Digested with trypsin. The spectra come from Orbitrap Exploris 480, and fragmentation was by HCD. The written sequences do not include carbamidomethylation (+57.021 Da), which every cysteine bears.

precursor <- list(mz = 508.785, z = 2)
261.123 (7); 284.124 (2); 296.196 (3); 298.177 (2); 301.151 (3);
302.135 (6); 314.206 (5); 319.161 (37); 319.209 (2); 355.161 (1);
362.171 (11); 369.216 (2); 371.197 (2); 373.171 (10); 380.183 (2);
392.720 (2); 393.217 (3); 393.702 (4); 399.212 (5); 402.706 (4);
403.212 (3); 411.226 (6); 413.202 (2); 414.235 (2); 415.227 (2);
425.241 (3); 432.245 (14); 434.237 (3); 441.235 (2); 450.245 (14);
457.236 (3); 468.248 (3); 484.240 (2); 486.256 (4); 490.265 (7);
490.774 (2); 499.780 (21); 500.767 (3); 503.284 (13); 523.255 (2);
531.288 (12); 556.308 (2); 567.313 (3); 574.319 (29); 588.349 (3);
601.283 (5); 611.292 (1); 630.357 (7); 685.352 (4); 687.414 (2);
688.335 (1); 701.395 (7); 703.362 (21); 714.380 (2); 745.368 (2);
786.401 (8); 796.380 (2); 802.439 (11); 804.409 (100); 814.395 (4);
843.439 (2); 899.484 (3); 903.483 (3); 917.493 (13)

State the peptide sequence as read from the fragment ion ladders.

Converting the precursor at m/z 508.785 (2+) to neutral mass gives 1015.555 Da.

y series, read from the C-terminus, beginning at water plus a proton (19.018):
y? 319.161: +300.143 = a gap (residues unknown)
y? 432.245: +113.084 = L/I
y? 503.284: +71.039 = A
y? 574.319: +71.035 = A
y? 703.362: +129.043 = E
y? 804.409: +101.047 = T
y? 917.493: +113.084 = L/I
Beyond the last y ion, up to the whole peptide (MH+): 99.07 = V

Partial sequence: VLTEAAL<gap 300.143>. L stands for leucine or isoleucine, which have the same mass.

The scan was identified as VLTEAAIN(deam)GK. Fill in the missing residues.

N(deam)GK weighs 300.143, for the gap of 300.143.
The whole peptide comes to 1015.555 Da, against 1015.555 measured.

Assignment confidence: 85%
Peak annotations: 296.196 [b3-H2O]; 301.151 [y3-H2O]; 302.135 [y3-NH3]; 314.206 [b3]; 319.161 [y3]; 373.171 [int. TEAA]; 393.702 [y8-H2O++]; 402.706 [y8++]; 414.235 [y4-H2O]; 425.241 [b4-H2O]; 432.245 [y4]; 450.245 [y9-H2O++]; 486.256 [y5-NH3]; 499.780 [prec-H2O++]; 503.284 [y5]; 567.313 [b6-H2O]; 574.319 [y6]; 685.352 [y7-H2O]; 703.362 [y7]; 786.401 [y8-H2O]; 804.409 [y8]; 899.484 [y9-H2O]; 917.493 [y9]